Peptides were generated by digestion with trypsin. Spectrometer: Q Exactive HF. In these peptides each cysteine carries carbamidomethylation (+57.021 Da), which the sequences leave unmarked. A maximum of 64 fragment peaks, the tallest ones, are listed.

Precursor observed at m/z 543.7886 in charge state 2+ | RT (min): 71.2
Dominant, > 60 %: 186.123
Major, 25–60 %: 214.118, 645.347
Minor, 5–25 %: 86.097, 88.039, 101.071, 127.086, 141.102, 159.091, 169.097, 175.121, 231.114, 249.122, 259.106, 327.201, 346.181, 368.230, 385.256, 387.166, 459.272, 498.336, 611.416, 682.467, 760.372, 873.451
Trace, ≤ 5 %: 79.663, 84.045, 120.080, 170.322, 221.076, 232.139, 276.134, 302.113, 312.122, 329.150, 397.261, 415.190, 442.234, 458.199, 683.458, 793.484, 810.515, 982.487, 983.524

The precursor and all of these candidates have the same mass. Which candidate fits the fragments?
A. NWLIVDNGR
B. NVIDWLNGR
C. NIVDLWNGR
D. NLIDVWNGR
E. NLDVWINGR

Option B.

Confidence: 0.99
Ion assignments: 175.121 y1; 232.139 y2; 346.181 y3; 459.272 y4; 645.347 y5; 760.372 y6; 873.451 y7; 214.118 b2; 327.201 b3; 442.234 b4; 329.150 y3-NH3; 186.123 a2; 302.113 int DW; 86.097 L/I immonium; 88.039 D immonium; 159.091 W immonium